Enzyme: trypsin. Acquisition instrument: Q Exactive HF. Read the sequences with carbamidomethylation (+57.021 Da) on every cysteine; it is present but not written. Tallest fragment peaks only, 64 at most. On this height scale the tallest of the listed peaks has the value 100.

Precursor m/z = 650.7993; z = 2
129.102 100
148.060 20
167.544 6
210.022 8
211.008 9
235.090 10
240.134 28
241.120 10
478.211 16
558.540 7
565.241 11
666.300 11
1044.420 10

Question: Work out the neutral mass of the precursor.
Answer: Taking the proton mass 1.00728 off the m/z and then multiplying by 2 gives 1299.584 Da.

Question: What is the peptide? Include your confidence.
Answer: KEFTETSKDSE
Certainty: almost certain, 99%

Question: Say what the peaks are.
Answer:
* 148.060 = y1
* 235.090 = y2
* 478.211 = y4
* 565.241 = y5
* 666.300 = y6
* 240.134 = b2-18
* 241.120 = b2-17